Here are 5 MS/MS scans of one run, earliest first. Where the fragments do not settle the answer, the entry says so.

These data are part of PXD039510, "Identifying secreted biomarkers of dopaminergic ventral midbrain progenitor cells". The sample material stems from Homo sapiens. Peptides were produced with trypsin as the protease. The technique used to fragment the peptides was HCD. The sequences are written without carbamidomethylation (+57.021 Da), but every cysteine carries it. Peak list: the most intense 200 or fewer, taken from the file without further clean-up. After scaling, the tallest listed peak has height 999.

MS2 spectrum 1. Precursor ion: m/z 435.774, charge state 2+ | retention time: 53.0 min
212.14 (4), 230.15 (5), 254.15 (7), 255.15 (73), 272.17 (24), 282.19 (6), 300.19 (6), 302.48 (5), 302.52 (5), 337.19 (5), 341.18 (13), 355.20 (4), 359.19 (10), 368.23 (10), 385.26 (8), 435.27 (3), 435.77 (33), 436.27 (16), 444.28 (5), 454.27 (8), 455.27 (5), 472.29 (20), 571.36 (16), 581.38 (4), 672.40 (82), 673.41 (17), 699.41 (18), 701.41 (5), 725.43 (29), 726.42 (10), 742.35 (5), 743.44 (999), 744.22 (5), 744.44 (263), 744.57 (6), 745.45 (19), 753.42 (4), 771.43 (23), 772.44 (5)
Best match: TVVPKAQK - low
Matched peaks:
| m/z | ion |
|---|---|
| 435.77 | precursor++ |
| 571.36 | y(5)+ |
| 385.26 | y(7)++ |
| 300.19 | b(3)+ |
| 282.19 | b(3)-H2O+ |

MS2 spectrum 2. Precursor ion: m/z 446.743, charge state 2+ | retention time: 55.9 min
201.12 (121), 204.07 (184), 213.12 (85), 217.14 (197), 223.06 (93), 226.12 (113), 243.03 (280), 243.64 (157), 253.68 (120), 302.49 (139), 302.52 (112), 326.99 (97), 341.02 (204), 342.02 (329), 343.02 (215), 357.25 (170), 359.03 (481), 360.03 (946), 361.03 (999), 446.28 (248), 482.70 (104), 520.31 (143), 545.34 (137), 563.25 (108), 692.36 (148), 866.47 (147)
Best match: SLGDYPLK - fairly high
Matched peaks:
| m/z | ion |
|---|---|
| 357.25 | y(3)+ |
| 692.36 | y(6)+ |
| 520.31 | y(4)+ |
| 201.12 | b(2)+ |

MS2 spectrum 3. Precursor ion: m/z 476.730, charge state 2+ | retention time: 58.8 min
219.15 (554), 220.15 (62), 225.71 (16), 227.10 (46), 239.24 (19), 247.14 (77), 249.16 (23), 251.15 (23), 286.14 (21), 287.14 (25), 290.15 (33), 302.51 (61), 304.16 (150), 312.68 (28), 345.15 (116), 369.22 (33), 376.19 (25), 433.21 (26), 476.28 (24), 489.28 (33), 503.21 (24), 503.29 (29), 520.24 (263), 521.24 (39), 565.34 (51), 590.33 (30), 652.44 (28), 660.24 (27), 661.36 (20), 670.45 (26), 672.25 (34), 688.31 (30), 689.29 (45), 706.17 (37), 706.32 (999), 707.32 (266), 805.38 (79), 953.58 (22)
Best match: FVWSEER - high
Matched peaks:
| m/z | ion |
|---|---|
| 706.32 | y(5)+ |
| 219.15 | a(2)+ |
| 707.32 | y(5)+ isotope |
| 520.24 | y(4)+ |
| 304.16 | y(2)+ |
| 345.15 | y(5)-NH3++ |
| 805.38 | y(6)+ |
| 247.14 | b(2)+ |
| 220.15 | a(2)+ isotope |
| 689.29 | y(5)-NH3+ |
| 521.24 | y(4)+ isotope |
| 688.31 | y(5)-H2O+ |
| 433.21 | y(3)+ |
| 287.14 | y(2)-NH3+ |
| 503.21 | y(4)-NH3+ |

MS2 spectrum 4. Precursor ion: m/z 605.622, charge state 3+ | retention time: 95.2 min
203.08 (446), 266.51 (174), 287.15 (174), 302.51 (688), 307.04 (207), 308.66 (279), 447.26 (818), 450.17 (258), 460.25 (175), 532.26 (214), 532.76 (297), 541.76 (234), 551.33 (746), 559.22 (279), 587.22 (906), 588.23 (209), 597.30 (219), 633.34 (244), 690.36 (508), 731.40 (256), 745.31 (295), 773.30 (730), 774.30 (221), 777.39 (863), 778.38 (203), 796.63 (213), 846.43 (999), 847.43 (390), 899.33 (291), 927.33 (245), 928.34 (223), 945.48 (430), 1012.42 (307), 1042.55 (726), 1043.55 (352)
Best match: HGDGGYWPVDTNLIDR - fairly high
Matched peaks:
| m/z | ion |
|---|---|
| 846.43 | y(7)+ |
| 587.22 | b(6)+ |
| 773.30 | b(7)+ |
| 1042.55 | y(9)+ |
| 945.48 | y(8)+ |
| 847.43 | y(7)+ isotope |
| 1043.55 | y(9)+ isotope |
| 745.31 | a(7)+ |
| 559.22 | a(6)+ |
| 731.40 | y(6)+ |
| 774.30 | b(7)+ isotope |
| 588.23 | b(6)+ isotope |

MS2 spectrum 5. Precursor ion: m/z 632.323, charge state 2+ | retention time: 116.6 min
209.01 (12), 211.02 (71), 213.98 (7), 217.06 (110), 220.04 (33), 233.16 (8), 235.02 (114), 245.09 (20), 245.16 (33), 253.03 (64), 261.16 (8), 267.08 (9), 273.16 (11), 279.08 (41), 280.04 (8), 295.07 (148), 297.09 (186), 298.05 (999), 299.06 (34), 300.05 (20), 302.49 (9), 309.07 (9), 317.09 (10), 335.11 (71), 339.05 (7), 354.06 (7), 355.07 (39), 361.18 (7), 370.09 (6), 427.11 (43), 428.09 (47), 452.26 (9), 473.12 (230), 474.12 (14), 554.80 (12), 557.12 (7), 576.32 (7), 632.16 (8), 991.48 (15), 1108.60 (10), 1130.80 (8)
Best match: KGSPVLTDSM(ox)GR - low
Matched peaks:
| m/z | ion |
|---|---|
| 245.16 | a(3)+ |
| 991.48 | y(9)+ |
| 273.16 | b(3)+ |
| 452.26 | b(5)-NH3+ |